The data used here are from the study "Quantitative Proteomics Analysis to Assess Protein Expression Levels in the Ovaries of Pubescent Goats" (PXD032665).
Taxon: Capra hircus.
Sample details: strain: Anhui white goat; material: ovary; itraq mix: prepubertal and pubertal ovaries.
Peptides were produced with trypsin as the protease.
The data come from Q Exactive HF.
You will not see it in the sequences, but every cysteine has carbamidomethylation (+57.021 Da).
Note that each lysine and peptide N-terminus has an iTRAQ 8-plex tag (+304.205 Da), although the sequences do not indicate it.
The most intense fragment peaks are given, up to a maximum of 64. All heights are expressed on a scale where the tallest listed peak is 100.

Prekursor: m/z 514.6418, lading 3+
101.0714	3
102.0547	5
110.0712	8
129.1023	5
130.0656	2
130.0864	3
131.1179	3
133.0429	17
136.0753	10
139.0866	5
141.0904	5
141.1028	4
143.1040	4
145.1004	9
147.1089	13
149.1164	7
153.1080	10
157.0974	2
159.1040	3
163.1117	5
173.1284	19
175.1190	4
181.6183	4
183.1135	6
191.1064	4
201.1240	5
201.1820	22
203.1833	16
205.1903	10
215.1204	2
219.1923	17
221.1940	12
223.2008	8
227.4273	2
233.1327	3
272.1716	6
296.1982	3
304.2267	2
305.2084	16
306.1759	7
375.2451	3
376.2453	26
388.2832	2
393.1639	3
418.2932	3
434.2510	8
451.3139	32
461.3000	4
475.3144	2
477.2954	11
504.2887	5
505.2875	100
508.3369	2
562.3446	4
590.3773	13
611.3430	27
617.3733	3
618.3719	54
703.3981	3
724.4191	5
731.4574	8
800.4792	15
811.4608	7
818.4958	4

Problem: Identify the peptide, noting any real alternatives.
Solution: AEIISLCK
Conf.: very strong, 99%

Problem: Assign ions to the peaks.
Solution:
y1: 451.31
y2: 611.34
y2^2: 306.18
y3: 724.42
y4: 811.46
b1: 376.25
b2: 505.29
b3: 618.37
b4: 731.46
b5: 818.50
b5-H2O: 800.48
a2: 477.30
a3: 590.38
immonium E: 102.05
immonium C(cam): 133.04
intact tag: 305.21

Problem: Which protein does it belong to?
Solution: Serrate RNA effector molecule homolog (SRRT, A0A452E486), residues 435 to 442.

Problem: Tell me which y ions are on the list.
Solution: y1, y2, y3 and y4.